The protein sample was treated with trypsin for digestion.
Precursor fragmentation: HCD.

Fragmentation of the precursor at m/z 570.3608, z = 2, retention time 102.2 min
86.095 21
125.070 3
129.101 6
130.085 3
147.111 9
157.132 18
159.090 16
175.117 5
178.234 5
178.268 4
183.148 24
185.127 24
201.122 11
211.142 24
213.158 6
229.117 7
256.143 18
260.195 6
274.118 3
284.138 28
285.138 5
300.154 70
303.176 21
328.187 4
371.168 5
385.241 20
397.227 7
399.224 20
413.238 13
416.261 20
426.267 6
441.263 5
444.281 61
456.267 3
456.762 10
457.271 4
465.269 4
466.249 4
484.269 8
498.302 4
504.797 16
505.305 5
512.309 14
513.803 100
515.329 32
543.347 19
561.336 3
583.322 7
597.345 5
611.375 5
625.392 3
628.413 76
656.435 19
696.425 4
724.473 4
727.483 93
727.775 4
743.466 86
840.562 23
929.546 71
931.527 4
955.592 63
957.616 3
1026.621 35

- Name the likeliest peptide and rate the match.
  - IADIVLVLGAR | 99%

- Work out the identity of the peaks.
  175.117 → y1
303.176 → y3
416.261 → y4
515.329 → y5
628.413 → y6
727.483 → y7
840.562 → y8
955.592 → y9
1026.621 → y10
185.127 → b2
300.154 → b3
413.238 → b4
512.309 → b5
625.392 → b6
498.302 → y5-NH3
505.305 → y10-NH3^2
157.132 → a2
385.241 → a4
201.122 → internal DI-CO
213.158 → internal IV
229.117 → internal DI
328.187 → internal DIV
399.224 → internal ADIV
86.095 → imm(L/I)

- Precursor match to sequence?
  theoretical_mz=570.3610; error=-0.3 ppm.

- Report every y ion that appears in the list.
  y1, y3, y4, y5, y6, y7, y8, y9 and y10.

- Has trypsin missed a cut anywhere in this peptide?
  The peptide contains none.